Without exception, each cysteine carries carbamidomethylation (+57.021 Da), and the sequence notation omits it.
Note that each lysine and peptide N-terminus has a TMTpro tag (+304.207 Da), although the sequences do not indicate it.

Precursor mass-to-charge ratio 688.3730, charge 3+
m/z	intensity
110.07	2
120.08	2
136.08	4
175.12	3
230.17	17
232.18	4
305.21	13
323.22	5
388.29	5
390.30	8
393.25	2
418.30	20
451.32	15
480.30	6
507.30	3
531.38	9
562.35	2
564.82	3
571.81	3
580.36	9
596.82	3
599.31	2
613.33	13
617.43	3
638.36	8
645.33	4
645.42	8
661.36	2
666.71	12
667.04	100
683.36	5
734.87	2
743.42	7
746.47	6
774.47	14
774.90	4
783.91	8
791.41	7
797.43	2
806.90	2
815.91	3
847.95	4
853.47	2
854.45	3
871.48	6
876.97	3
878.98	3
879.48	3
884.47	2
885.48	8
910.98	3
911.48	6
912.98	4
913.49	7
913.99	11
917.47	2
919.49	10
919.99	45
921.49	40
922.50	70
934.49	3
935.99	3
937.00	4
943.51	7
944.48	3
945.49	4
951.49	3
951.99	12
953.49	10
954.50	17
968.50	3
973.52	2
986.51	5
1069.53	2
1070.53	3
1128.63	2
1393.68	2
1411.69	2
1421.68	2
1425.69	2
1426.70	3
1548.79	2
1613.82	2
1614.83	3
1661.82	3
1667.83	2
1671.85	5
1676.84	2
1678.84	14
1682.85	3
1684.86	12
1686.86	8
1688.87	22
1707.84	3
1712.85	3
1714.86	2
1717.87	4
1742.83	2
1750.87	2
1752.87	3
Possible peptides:
- ILNEM[+15.9949]RDQYEK (confidence 99%)
Modifications: oxidation on M5 | Molecular formula: C77[13C]14H149N19[15N]4O28S | Precursor error: -2.1 ppm | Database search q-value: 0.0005 | Order taken from the database: none
Fragment assignments: [(451.32, "y1"), (580.36, "y2"), (743.42, "y3"), (871.48, "y4"), (986.51, "y5"), (571.81, "y6²⁺"), (645.33, "y7²⁺"), (418.30, "b1"), (531.38, "b2"), (645.42, "b3"), (774.47, "b4"), (921.49, "b5"), (596.82, "b7²⁺"), (806.90, "b10²⁺"), (562.35, "y2-H2O"), (853.47, "y4-H2O"), (854.45, "y4-NH3"), (968.50, "y5-H2O"), (613.33, "y7-CH4SO²⁺"), (1128.63, "b7-CH4SO"), (1548.79, "b10-CH4SO"), (390.30, "a1"), (617.43, "a3"), (746.47, "a4"), (667.04, "prec-CH4SO³⁺"), (136.08, "Y immonium"), (305.21, "intact tag")]

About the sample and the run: Species: Homo sapiens. Protease used: trypsin. Acquisition details: instrument Orbitrap Exploris 480, fragmentation HCD.